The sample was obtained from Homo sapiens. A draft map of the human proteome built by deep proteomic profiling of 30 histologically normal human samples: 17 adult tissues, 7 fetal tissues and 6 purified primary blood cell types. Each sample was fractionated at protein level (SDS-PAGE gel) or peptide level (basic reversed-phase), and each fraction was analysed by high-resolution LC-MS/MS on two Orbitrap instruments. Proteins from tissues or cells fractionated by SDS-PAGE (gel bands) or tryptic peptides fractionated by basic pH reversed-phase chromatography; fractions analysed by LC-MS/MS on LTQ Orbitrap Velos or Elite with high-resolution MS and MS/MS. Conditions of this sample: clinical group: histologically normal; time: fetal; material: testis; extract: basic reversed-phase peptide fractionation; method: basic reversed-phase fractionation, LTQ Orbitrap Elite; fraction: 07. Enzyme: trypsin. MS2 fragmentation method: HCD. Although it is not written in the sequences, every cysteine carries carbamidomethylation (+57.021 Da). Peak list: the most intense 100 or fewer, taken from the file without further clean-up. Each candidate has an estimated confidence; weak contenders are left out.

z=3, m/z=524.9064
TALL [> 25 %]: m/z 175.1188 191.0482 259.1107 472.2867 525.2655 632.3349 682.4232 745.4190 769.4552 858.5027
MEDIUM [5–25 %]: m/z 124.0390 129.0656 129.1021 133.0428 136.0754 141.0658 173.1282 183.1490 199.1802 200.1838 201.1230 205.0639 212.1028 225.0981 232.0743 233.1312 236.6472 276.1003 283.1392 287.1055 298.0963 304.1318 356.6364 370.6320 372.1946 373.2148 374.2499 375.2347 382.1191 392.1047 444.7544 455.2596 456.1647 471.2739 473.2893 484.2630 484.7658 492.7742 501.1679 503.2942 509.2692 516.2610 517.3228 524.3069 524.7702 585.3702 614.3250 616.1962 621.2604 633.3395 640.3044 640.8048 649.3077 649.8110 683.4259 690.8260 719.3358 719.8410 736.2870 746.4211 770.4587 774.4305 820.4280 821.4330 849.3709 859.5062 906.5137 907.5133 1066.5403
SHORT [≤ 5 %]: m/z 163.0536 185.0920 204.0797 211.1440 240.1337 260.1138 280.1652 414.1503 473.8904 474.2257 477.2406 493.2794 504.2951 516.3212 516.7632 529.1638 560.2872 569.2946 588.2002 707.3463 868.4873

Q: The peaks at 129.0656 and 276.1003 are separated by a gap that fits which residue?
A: They sit 147.0347 apart, and that matches methionine (M) with oxidation (residue mass 147.0354).

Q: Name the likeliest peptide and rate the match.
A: AGM[Oxidation]CACHSPLPSIR [0.99]

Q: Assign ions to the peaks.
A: 472.2867 is y4, 682.4232 is y6, 769.4552 is y7, 175.1188 is y1, 683.4259 is y6 M+1, 455.2596 is y4-NH3, 906.5137 is y8, 473.2893 is y4 M+1, 640.3044 is y11-H2O++, 236.6472 is y4++, 770.4587 is y7 M+1, 649.8110 is y11++ M+1, 129.0656 is b2, 649.3077 is y11++, 585.3702 is y5, 375.2347 is y3, 276.1003 is b3, 444.7544 is y8-H2O++, 392.1047 is internal CAC, 133.0428 is imm C(cam), 907.5133 is y8 M+1, 640.8048 is y11-H2O++ M+1, 212.1028 is b3-CH4SO, 1066.5403 is y9, 456.1647 is internal ACHS, 560.2872 is y10-H2O++, 569.2946 is y10++, 529.1638 is internal CACH

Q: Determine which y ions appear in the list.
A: y1, y3, y4, y5, y6, y7, y8, y9, y10 and y11.

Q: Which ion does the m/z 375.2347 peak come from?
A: m/z: 375.2347 | Ion: y3 | Description: the last 3 residues (SIR), charge 1+